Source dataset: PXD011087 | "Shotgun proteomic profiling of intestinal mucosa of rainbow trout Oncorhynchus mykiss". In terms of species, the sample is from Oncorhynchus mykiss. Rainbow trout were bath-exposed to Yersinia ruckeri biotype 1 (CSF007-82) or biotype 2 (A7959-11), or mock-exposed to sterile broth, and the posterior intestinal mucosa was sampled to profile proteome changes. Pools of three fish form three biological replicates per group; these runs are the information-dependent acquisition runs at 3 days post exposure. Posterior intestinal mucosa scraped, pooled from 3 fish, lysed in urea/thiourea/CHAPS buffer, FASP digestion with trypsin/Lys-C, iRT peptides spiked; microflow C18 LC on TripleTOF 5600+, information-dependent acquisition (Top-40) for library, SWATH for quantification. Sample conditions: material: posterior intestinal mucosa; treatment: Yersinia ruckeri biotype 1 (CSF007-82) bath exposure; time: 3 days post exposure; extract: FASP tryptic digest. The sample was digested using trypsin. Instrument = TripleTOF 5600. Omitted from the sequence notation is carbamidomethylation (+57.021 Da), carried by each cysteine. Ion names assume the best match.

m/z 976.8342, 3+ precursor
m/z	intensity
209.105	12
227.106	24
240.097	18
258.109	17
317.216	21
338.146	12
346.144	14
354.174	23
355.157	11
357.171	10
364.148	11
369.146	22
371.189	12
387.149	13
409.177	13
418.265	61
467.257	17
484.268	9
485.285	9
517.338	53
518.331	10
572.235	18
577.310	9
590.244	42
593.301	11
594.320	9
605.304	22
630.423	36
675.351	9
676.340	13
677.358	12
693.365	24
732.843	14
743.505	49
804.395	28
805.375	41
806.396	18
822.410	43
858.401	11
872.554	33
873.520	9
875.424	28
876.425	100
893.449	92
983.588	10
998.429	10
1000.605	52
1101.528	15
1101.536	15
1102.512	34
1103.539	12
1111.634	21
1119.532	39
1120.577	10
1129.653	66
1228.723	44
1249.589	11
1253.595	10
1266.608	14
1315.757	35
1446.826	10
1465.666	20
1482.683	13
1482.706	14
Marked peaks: y3+ +GIK at 317.216, y4+ +T at 418.265, y5+ +V at 517.338, y6+ +L at 630.423, y7+ +I at 743.505, y8+ +E at 872.554, y9+ +Q at 1000.605, y10+ +E at 1129.653, y11+ +V at 1228.723, y12+ +S at 1315.757, b7+ at 693.365, b8+ +E at 822.410, b9+ +A at 893.449, b11+ +PE at 1119.532, b12+ +F at 1266.608, b14+ +TD at 1482.683, y9-NH3+ at 983.588, y10-H2O+ at 1111.634, b4-H2O+ at 354.174, b4-NH3+ at 355.157, b5-H2O+ at 467.257, b6-NH3+ at 605.304, b7-H2O+ at 675.351, b7-NH3+ at 676.340, b8-H2O+ at 804.395, b8-NH3+ at 805.375, b9-H2O+ at 875.424, b9-NH3+ at 876.425, b11-H2O+ at 1101.536, b11-NH3+ at 1102.512, b12-NH3+ at 1249.589, b14-NH3+ at 1465.666, b14-H2O++ at 732.843, int. HA at 209.105, int. EQ-H2O at 240.097, int. EQ at 258.109, int. HAE at 338.146, int. FTD at 364.148, int. EQE at 387.149, int. PEFTD at 590.244
Matches:
1. QTAAIHAEAPEFTDMSVEQEILVTGIK (90%)
Monoisotopic mass: 2927.4586 Da | Explained intensity: 80% | Bond coverage: 16 of 26 | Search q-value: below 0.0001 | Measured neutral mass: 2927.481 Da | Order taken from the database: Q1-A7, P10-E11, T13-D14, G25-K27